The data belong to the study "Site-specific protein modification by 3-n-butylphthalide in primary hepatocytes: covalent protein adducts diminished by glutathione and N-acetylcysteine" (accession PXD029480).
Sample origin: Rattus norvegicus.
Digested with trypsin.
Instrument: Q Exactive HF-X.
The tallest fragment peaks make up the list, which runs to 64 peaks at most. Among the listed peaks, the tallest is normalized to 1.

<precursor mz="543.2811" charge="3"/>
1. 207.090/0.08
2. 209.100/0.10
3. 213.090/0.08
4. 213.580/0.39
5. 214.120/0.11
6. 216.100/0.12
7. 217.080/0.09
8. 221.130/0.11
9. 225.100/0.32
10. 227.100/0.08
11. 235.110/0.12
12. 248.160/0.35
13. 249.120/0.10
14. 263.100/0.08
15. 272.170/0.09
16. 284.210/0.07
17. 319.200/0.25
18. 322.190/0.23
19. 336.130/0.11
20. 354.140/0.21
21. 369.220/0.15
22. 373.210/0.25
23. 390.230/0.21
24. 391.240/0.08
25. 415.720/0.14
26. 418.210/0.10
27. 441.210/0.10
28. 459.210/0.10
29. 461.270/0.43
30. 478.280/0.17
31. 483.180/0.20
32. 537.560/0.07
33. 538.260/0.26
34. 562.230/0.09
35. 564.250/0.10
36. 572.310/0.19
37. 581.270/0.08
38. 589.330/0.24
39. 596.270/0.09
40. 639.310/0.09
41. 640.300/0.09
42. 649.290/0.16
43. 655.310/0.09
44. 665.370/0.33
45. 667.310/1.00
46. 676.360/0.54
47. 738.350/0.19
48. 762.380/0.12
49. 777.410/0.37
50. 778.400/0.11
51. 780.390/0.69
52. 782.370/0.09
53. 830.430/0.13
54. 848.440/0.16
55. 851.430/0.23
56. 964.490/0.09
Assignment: LAHSEEIATSQAAATK
Posterior probability: 0.99
Lower-ranked matches: none
Modified residues: none | Error: +0.1 ppm | Explained intensity: 69% | Cleavages seen: 11 of 15 | Peptide ends: one end was not made by the enzyme | Order taken from the database: L1-H3, S4-E5, T15-K16
Labelled peaks:
667.310	b6
780.390	b7
676.360	y7
461.270	y5
777.410	y8
248.160	y2
225.100	int. HS
538.260	b5
373.210	y4-17
319.200	y3
589.330	y6
851.430	b8
322.190	b3
390.230	y4
354.140	int. HSE
483.180	int. HSEE
572.310	y6-17
848.440	y9
649.290	b6-18
415.720	y9-18^2
830.430	y9-18
762.380	b7-18
214.120	int. AAA
336.130	int. HSE-18
459.210	int. SEEI
217.080	int. SE
655.310	b13^2
639.310	a6